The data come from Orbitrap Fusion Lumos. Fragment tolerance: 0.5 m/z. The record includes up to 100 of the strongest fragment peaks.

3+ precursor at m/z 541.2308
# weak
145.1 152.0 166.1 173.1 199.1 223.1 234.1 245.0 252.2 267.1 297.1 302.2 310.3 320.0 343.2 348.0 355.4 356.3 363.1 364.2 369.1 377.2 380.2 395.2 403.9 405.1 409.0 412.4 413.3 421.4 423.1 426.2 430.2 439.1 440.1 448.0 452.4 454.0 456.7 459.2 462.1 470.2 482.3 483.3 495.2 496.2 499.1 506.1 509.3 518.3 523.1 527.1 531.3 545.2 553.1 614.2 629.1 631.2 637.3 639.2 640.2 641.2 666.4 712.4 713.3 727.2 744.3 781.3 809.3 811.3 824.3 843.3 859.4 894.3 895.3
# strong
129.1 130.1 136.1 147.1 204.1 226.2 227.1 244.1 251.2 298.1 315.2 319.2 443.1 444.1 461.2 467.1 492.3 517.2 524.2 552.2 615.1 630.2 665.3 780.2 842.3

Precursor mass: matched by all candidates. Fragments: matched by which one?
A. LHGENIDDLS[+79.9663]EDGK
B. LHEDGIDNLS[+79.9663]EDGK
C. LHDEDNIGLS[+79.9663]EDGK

LHEDGIDNLS[+79.9663]EDGK, option B. Counting the matched b and y ions gives 9 for A, 15 for B and 11 for C.

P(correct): 0.99
Peak assignments:
552.2: b(5)
251.2: b(2)
517.2: y(5)-H3PO4
147.1: y(1)
204.1: y(2)
129.1: y(1)-H2O
319.2: y(3)
842.3: y(7)
630.2: y(6)-H3PO4
665.3: b(6)
780.2: b(7)
615.1: y(5)
553.1: b(5) iso1
518.3: y(5)-H3PO4 iso1
637.3: a(6) or y(12)-H3PO4++
380.2: b(3)
781.3: b(7) iso1
666.4: b(6) iso1
430.2: y(4)-H2O or y(8)-H3PO4++
495.2: b(4) or b(9)-H2O++
894.3: b(8)
843.3: y(7) iso1
859.4: y(8)-H3PO4
223.1: a(2)
744.3: y(7)-H3PO4
631.2: y(6)-H3PO4 iso1
470.2: y(8)-H2O++